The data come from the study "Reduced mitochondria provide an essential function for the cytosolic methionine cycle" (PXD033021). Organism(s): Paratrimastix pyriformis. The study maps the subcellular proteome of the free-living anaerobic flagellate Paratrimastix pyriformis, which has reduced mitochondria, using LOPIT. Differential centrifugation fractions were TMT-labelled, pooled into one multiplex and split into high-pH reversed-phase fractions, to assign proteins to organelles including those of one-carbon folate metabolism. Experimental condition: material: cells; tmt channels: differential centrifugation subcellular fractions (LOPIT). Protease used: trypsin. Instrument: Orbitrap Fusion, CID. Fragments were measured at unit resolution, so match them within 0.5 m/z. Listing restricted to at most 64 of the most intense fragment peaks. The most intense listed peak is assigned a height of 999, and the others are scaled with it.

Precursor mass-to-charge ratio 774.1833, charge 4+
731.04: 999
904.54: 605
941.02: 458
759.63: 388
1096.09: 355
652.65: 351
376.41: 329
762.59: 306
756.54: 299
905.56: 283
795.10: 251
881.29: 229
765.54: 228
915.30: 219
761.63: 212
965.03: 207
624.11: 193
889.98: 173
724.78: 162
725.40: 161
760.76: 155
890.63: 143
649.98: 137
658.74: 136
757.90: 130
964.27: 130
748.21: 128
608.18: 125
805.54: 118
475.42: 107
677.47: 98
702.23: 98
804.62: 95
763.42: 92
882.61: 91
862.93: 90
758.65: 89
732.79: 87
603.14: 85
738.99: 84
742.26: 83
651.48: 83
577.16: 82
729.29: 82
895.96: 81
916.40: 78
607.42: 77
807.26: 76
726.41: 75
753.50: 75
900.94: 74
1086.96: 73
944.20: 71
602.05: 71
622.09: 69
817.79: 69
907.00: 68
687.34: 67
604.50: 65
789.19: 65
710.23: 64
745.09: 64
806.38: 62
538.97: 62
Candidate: (tmt)-EFAVEVPNVTW(kyn)ADVGGLEDVK(tmt)K(tmt)
Confidence: 0.90
Other candidates: none close
Mods: a TMT 6/10/11-plex tag on the N-terminus, oxidation to kynurenine on W11, a TMT 6/10/11-plex tag on K21 and a TMT 6/10/11-plex tag on K22
Molecular formula: C132[13C]12H228N29[15N]3O42
Precursor mass error: +1.2 ppm
Intensity explained: 49%
Cleavages seen: 12 of 21
Species: Paratrimastix pyriformis
Measured neutral mass: 3092.704 Da
Ion assignments: 376.41 -> y1 +K(tmt); 538.97 -> y5++; 624.11 -> y7++ +GL; 652.65 -> y8++ +G; 702.23 -> y9++ +V; 759.63 -> y10++ +D; 795.10 -> y11++ +A; 889.98 -> y12++ +W(kyn); 941.02 -> y13++ +T; 1096.09 -> y16++ +PNV; 731.04 -> y16+++; 577.16 -> b3 +(tmt)-EFA; 805.54 -> b5 +VE; 904.54 -> b6 +V; 753.50 -> b11++; 789.19 -> b12++ +A; 895.96 -> b14++ +DV; 944.20 -> b16-H2O++; 806.38 -> b5 13C; 905.56 -> b6 13C